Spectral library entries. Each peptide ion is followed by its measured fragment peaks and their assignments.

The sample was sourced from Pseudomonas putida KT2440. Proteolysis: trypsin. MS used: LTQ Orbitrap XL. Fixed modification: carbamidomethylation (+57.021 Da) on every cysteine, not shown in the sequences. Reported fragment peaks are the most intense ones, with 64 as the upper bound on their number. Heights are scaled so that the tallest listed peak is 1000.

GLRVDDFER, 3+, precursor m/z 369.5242
#1 86.097;1000 = immonium L/I
#2 120.081;842 = immonium F
#3 143.118;768 = a2
#4 175.119;408 = y1
#5 187.144;69
#6 226.119;48 = y3 2+
#7 286.151;126 = y2-H2O
#8 304.161;621 = y2
#9 327.213;196 = b3
#10 371.203;172 = int(RVD)
#11 451.229;403 = y3
#12 459.721;101 = y7-H2O 2+
#13 468.730;518 = y7 2+
#14 486.231;111 = int(RVDD)
#15 522.310;178
#16 541.309;102 = b5
#17 566.255;183 = y4
#18 623.357;259
#19 656.335;345 = b6
Probability: 0.99

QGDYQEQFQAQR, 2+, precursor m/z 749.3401
#1 129.102;600
#2 136.075;1000 = immonium Y
#3 175.118;313 = y1
#4 232.139;94
#5 283.105;43 = b3-H2O
#6 301.113;90 = b3
#7 303.178;170 = y2
#8 374.214;410 = y3
#9 419.155;320
#10 447.153;106 = b4-NH3
#11 502.273;325 = y4
#12 575.211;47 = b5-NH3
#13 649.341;532 = y5
#14 732.301;114
#15 740.330;976 = parent-H2O 2+
#16 777.400;507 = y6
#17 906.439;817 = y7
#18 1002.475;98
#19 1017.471;42 = y8-NH3
#20 1034.503;322 = y8
#21 1197.555;47 = y9
Probability: 0.99